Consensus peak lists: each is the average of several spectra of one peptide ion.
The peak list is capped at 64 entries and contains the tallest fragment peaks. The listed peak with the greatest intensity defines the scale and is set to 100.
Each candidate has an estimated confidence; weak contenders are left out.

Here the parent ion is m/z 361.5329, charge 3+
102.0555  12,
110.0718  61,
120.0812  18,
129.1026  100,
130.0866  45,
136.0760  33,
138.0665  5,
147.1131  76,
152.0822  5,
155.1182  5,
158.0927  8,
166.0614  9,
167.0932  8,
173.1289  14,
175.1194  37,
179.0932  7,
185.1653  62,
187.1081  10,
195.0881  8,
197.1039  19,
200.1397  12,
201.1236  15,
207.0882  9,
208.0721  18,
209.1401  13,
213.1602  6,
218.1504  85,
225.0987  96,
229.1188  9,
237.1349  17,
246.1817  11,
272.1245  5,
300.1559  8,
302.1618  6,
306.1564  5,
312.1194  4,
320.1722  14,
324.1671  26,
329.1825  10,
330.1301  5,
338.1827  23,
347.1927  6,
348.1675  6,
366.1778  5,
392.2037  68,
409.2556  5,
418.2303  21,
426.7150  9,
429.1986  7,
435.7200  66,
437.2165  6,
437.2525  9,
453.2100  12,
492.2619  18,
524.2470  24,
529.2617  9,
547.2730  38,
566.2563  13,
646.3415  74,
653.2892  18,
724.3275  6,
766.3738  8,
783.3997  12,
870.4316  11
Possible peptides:
1. VISHVEAEAK | 99%
Molecular formula: C47H79N13O16
Backbone bonds with an ion: 9 of 9
Order not shown by the fragments: none
Explained peaks: 147.1131 = y1+ +K | 218.1504 = y2+ +A | 347.1927 = y3+ +E | 418.2303 = y4+ +A | 547.2730 = y5+ +E | 646.3415 = y6+ +V | 783.3997 = y7+ +H | 392.2037 = y7++ | 870.4316 = y8+ +S | 435.7200 = y8++ | 492.2619 = y9++ +I | 213.1602 = b2+ +VI | 437.2525 = b4+ +SH | 129.1026 = y1-H2O+ | 130.0866 = y1-NH3+ | 200.1397 = y2-H2O+ | 201.1236 = y2-NH3+ | 329.1825 = y3-H2O+ | 529.2617 = y5-H2O+ | 766.3738 = y7-NH3+ | 426.7150 = y8-H2O++ | 185.1653 = a2+ | 409.2556 = a4+ | 197.1039 = internal SH-CO | 207.0882 = internal SH-H2O | 209.1401 = internal HV-CO | 225.0987 = internal SH | 229.1188 = internal VE | 237.1349 = internal HV | 272.1245 = internal AEA | 300.1559 = internal VEA | 306.1564 = internal SHV-H2O | 312.1194 = internal EAE-H2O | 320.1722 = internal ISH-H2O | 324.1671 = internal SHV | 330.1301 = internal EAE | 338.1827 = internal ISH | 348.1675 = internal HVE-H2O | 366.1778 = internal HVE | 429.1986 = internal VEAE | 437.2165 = internal HVEA | 453.2100 = internal SHVE | 102.0555 = imm(E) | 110.0718 = imm(H)

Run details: Material from Escherichia coli was analysed. The fragments were produced by HCD.